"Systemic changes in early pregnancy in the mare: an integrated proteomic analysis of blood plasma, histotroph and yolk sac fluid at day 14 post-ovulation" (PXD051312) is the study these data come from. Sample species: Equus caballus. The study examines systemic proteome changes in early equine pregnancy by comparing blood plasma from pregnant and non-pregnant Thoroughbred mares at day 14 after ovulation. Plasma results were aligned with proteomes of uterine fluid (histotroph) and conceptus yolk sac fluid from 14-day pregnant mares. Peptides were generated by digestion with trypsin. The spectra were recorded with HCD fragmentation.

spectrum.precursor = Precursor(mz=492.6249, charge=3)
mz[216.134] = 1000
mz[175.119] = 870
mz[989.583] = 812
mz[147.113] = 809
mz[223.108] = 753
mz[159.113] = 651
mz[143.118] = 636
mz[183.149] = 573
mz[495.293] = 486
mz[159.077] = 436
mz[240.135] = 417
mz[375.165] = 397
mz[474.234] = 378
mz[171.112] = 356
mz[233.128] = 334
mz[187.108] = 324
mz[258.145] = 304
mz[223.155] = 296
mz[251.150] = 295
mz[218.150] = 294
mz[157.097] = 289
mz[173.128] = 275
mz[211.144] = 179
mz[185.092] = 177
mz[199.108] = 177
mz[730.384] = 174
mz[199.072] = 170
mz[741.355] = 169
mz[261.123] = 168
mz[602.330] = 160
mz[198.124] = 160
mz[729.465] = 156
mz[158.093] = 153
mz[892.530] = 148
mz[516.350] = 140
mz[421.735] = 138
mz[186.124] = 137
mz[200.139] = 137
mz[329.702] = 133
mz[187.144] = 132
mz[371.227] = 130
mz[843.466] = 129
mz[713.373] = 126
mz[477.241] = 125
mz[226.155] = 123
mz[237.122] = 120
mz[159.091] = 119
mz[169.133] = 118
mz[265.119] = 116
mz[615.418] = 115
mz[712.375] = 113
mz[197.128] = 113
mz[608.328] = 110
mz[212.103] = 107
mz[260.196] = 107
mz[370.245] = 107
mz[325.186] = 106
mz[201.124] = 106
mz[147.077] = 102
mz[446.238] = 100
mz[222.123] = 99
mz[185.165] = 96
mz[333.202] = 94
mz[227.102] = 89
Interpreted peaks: 147.113: y(1); 159.077: b(2); 240.135: GIS-H2O internal; 258.145: GIS internal; 260.196: y(2); 370.245: y(3)-H2O; 371.227: y(3)-NH3; 375.165: PYN internal; 474.234: PYNV internal; 495.293: y(8)++; 516.350: y(4); 602.330: PYNVK internal; 615.418: y(5); 729.465: y(6); 730.384: b(7)-NH3; 892.530: y(7); 989.583: y(8)
Proposed peptides: {"TGISKPYNVKQIK": "firm, 99%"}
Modified residues: none
Chemical formula: C67H114N18O19
Calculated mass: 1474.8508 Da
Mass error: +1.4 ppm
Backbone bonds with an ion: 8 of 12
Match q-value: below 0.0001
Source protein: Synaptojanin-2 (SYNJ2, A0A3Q2HVA5)
Position in protein: 1258-1270
Species: Equus caballus
Order taken from the database: T1-G2, I3-K5, K10-Q11